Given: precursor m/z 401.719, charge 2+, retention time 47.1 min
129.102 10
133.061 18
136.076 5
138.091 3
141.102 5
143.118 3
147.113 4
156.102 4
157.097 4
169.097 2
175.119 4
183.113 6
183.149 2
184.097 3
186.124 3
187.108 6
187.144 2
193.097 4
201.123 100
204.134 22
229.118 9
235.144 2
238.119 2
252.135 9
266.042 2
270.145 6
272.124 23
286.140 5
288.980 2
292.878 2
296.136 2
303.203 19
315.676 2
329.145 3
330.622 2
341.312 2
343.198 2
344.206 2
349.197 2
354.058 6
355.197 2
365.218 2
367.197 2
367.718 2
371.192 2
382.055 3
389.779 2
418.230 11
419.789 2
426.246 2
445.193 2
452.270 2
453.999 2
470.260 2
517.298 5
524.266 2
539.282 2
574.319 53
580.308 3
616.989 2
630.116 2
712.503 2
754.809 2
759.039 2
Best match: DLGVDVGK, probability 99%
Modified residues: none; Chemical formula: C34H59N9O13; Intensity explained: 66%; Bonds covered: 7 of 7; Observed mass: 801.423 Da; Order taken from the database: none
Marked peaks: 129.102 y1-H2O, 147.113 y1, 157.097 internal GV, 186.124 y2-H2O, 187.108 y2-NH3, 201.123 a2, 204.134 y2, 229.118 b2, 272.124 internal GVD, 286.140 b3, 303.203 y3, 344.206 y7²⁺, 367.197 b4-H2O, 371.192 internal GVDV, 418.230 y4, 517.298 y5, 574.319 y6

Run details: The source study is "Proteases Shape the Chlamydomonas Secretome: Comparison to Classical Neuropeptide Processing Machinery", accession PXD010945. In terms of species, the sample is from Chlamydomonas reinhardtii. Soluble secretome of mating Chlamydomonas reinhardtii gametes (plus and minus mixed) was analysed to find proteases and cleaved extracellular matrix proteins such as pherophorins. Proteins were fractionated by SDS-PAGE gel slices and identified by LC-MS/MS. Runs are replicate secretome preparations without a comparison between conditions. Conditions of this sample: material: soluble secretome of mating gametes; extract: SDS-PAGE gel slice, tryptic digest. The sample was digested using trypsin. Which instrument? Orbitrap Fusion.